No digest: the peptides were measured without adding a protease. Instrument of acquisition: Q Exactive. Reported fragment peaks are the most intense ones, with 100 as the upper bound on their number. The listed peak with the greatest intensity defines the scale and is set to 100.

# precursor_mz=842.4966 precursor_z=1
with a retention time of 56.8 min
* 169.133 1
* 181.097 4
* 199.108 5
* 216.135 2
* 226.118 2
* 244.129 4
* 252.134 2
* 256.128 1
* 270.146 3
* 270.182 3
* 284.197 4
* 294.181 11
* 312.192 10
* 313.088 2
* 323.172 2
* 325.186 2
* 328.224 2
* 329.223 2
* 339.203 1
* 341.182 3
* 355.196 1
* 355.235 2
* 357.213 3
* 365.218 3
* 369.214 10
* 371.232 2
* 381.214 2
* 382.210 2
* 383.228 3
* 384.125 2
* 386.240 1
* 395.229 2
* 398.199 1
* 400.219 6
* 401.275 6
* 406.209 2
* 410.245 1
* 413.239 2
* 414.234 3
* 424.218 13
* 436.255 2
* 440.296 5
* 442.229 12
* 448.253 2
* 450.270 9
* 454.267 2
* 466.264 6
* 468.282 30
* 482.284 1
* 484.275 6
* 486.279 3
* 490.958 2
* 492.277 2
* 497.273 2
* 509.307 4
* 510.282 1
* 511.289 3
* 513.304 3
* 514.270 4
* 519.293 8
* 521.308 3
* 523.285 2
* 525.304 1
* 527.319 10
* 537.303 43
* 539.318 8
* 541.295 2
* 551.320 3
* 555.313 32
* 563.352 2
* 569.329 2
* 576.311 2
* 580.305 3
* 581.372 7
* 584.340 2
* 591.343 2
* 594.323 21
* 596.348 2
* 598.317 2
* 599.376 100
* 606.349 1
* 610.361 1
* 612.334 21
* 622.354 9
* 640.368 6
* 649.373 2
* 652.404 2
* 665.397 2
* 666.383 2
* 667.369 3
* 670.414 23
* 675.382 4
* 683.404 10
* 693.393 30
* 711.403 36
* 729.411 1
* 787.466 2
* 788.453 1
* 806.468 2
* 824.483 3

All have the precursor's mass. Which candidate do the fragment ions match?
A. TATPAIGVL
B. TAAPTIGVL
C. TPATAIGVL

TAAPTIGVL, choice B. Match counts for b and y ions: 6 for A, 9 for B and 7 for C.

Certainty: almost certain
Assignments:
181.097 internal PT-18
199.108 internal PT
216.135 a3
244.129 b3
252.134 internal APT-18
270.146 internal APT
270.182 y3-18
294.181 internal PTI-18
312.192 internal PTI
323.172 b4-18
341.182 b4
369.214 internal PTIG
383.228 internal APTI
401.275 y4
414.234 a5
424.218 b5-18
442.229 b5
468.282 internal PTIGV
527.319 a6
537.303 b6-18
555.313 b6
584.340 a7
594.323 b7-18
599.376 y6
612.334 b7
652.404 y7-18
670.414 y7
683.404 a8
693.393 b8-18
711.403 b8
824.483 p-18